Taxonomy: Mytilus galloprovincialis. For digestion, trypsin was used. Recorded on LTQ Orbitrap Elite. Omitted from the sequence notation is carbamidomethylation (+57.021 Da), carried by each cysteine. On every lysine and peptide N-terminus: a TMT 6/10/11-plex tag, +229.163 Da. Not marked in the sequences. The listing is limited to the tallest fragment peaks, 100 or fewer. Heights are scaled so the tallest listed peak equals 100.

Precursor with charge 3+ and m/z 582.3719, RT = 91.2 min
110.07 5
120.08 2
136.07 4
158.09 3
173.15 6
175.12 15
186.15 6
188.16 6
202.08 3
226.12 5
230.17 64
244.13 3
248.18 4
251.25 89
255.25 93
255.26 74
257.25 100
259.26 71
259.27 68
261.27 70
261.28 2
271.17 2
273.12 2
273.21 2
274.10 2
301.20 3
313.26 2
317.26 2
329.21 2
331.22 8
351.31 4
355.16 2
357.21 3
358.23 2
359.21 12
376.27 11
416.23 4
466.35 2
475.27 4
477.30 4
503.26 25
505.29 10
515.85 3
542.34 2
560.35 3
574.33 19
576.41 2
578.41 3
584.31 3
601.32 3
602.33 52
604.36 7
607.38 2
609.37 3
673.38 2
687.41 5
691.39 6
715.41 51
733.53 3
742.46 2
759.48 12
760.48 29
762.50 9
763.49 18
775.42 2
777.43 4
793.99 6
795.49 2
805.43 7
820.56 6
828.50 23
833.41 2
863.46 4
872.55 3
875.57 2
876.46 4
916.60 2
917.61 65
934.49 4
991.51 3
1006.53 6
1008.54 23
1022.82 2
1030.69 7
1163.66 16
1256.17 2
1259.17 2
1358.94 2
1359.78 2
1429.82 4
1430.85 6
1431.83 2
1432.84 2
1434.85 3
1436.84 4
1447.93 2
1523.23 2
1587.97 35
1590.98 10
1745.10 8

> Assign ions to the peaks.
mz,ion
226.12,int(GSV-H2O)
230.17,intact tag
244.13,int(GSV)
331.22,a1
357.21,int(GSVI)
359.21,b1
376.27,y1
416.23,b2
475.27,a3
503.26,b3
515.85,y5²⁺
574.33,a4
584.31,b4-H2O
602.33,b4
687.41,a5
715.41,b5
733.53,y2
820.56,y3
828.50,b6
917.61,y4
1030.69,y5
1745.10,parent

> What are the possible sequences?
EGSVIIPSKK
Assignment confidence: 0.99

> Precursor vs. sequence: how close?
Against the calculated m/z of 582.3762, the error is -7.3 ppm.

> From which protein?
Uncharacterized protein (MGAL_10B021717, A0A8B6FP69), residues 100 to 109.